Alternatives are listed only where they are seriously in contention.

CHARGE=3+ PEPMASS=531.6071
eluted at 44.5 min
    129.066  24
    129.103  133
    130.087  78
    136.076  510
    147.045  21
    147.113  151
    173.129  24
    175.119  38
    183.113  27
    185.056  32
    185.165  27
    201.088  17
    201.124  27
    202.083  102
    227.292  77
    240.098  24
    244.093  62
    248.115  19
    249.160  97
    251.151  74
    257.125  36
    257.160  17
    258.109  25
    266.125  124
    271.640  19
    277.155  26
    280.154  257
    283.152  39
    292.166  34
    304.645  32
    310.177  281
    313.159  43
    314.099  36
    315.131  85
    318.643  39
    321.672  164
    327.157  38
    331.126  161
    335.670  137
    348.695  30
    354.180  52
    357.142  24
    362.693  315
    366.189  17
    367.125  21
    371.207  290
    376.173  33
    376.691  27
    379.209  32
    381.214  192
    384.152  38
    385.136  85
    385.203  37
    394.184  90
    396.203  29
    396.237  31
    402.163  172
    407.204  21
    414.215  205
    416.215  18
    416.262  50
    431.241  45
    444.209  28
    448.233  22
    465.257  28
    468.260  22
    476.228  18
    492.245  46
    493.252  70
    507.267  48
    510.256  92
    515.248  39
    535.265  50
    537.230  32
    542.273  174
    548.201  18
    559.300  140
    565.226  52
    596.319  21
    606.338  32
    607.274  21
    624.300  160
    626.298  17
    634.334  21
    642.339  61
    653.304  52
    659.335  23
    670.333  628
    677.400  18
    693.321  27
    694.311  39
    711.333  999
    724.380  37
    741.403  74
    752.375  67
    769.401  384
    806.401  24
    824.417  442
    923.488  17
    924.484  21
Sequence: YLHQQVISNEAYK [0.99]
Modified residues: none | Formula: C72H109N19O22 | Monoisotopic mass: 1591.7995 Da | Share of listed intensity explained: 71% | Bonds covered: 11 of 12 | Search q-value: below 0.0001
Annotation:
m/z 147.113: y1
m/z 310.177: y2
m/z 381.214: y3
m/z 510.256: y4
m/z 624.300: y5
m/z 711.333: y6
m/z 824.417: y7
m/z 923.488: y8
m/z 277.155: b2
m/z 414.215: b3
m/z 542.273: b4
m/z 271.640: b4^2
m/z 670.333: b5
m/z 335.670: b5^2
m/z 769.401: b6
m/z 385.203: b6^2
m/z 129.103: y1-H2O
m/z 130.087: y1-NH3
m/z 292.166: y2-H2O
m/z 492.245: y4-H2O
m/z 607.274: y5-NH3
m/z 693.321: y6-H2O
m/z 694.311: y6-NH3
m/z 806.401: y7-H2O
m/z 396.203: b3-H2O
m/z 653.304: b5-NH3
m/z 327.157: b5-NH3^2
m/z 752.375: b6-NH3
m/z 376.691: b6-NH3^2
m/z 249.160: a2
m/z 642.339: a5
m/z 741.403: a6
m/z 173.129: internal IS-CO
m/z 183.113: internal IS-H2O
m/z 201.088: internal EA
m/z 201.124: internal IS
m/z 202.083: internal SN
m/z 244.093: internal NE
m/z 251.151: internal LH
m/z 257.125: internal QQ
m/z 266.125: internal HQ
m/z 315.131: internal NEA
m/z 331.126: internal SNE
m/z 379.209: internal LHQ
m/z 394.184: internal HQQ
m/z 402.163: internal SNEA
m/z 444.209: internal ISNE
m/z 493.252: internal HQQV
m/z 507.267: internal LHQQ
m/z 136.076: immonium Y

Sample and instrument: Organism(s): Arabidopsis thaliana. Conditions of this sample: strain: Col-0; material: seedlings, 7-day-old; extract: streptavidin pull-down of biotinylated proteins, on-bead trypsin digest. The peptides result from digestion with trypsin. Mass spectrometer: Orbitrap Exploris 480. Fragmentation method: HCD.